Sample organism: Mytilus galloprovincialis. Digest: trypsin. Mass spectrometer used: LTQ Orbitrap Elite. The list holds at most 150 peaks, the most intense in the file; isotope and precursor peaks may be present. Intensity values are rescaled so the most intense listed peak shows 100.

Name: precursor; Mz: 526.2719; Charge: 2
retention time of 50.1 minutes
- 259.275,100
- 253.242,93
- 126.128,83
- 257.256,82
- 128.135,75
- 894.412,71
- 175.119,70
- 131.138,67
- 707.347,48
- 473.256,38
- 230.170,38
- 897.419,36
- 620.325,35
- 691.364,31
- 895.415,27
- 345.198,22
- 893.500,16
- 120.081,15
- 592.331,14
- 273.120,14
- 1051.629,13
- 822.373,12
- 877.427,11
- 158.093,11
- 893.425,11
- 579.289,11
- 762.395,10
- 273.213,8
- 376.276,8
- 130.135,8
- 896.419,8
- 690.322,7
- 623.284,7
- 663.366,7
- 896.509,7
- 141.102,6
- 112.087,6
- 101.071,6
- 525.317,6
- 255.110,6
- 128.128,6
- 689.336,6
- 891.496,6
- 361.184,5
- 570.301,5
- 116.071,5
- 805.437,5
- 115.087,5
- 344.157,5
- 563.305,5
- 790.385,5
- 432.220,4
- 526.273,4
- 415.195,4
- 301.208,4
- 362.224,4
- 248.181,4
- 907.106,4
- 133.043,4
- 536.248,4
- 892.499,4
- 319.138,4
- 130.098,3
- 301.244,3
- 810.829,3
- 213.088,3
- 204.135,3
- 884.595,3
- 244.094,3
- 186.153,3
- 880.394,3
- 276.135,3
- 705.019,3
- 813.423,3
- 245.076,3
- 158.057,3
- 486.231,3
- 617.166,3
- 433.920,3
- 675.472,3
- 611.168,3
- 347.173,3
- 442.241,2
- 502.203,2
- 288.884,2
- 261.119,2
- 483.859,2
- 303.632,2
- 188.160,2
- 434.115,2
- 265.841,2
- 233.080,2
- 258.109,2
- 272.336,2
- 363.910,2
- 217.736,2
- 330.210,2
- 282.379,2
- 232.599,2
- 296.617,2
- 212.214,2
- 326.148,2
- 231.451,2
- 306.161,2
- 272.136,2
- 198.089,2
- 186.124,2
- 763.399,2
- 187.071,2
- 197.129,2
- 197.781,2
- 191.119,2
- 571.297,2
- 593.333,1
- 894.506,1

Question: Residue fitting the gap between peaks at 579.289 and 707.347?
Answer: The distance between the peaks is 128.058, which fits the residue mass of glutamine (Q), 128.059.

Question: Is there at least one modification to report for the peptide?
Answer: Reportable modification: yes; a TMT 6/10/11-plex tag on the N-terminus.

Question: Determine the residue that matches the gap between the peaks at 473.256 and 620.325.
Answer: The observed gap, 147.069, agrees with the residue mass of phenylalanine (F), 147.068.

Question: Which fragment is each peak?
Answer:
- 175.119: y1+
- 361.184: y3+
- 432.220: y4+
- 579.289: y5+
- 707.347: y6+
- 345.198: b1+
- 473.256: b2+
- 620.325: b3+
- 691.364: b4+
- 762.395: b5+
- 877.427: b6+
- 158.093: y1-NH3+
- 272.136: y2-H2O+
- 273.120: y2-NH3+
- 344.157: y3-NH3+
- 415.195: y4-NH3+
- 689.336: y6-H2O+
- 690.322: y6-NH3+
- 592.331: a3+
- 663.366: a4+
- 526.273: precursor++
- 258.109: internal-AAD
- 347.173: internal-QFA
- 101.071: imm(Q)
- 112.087: imm(R-NH3)
- 120.081: imm(F)
- 230.170: intact tag
- 126.128: tag reporter
- 128.128: tag reporter
- 128.135: tag reporter
- 130.135: tag reporter
- 131.138: tag reporter
- 593.333: a3+ M+1
- 763.399: b5+ M+1

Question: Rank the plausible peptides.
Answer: (tmt)-DQFAADR
Match confidence: almost certain, 98%
Other candidates: none

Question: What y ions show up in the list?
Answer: y1, y3, y4, y5 and y6.

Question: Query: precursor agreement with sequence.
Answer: Error in ppm: -0.4 (calculated m/z 526.2721).